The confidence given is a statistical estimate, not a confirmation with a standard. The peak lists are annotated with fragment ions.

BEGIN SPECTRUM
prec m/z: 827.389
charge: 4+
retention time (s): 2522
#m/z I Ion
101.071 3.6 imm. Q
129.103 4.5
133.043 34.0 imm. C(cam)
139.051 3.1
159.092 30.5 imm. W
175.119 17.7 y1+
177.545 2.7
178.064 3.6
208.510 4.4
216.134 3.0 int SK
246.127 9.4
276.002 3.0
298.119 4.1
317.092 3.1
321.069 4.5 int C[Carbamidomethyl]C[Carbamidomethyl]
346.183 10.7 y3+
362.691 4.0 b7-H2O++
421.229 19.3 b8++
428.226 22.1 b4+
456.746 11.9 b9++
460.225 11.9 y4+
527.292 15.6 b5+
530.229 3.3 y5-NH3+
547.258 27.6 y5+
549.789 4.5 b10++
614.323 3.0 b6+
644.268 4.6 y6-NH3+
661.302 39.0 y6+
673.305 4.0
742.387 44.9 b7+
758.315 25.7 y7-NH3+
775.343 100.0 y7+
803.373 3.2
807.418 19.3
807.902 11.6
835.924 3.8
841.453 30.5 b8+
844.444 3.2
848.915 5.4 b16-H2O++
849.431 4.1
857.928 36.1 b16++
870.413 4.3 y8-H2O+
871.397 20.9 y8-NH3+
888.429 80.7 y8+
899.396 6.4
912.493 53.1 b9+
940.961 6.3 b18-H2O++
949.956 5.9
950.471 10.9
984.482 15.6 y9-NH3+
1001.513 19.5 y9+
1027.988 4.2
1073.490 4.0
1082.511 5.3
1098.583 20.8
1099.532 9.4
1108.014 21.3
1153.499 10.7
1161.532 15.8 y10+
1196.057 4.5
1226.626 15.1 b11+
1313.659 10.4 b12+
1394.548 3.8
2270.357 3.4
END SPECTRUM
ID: RGVDVSQVAWQSKGDTPSSC[Carbamidomethyl]C[Carbamidomethyl]IINNSNGNR
Conf.: 99%
Lower-ranked matches: none in contention
Bond coverage: 19 of 29
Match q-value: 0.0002

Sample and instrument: Organism of origin: Homo sapiens. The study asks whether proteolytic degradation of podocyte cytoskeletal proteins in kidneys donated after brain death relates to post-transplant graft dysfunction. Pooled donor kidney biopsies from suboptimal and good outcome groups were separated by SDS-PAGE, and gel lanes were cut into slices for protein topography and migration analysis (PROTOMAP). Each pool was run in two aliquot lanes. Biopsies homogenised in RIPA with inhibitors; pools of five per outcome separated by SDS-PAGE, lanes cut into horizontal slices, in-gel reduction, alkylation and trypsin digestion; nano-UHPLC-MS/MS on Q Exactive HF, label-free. Sample conditions: run type: fraction series; material: kidney cortex biopsy, pooled; fraction: gel slice 17. The peptides come from proteins digested with trypsin. The instrument in this experiment was Q Exactive HF.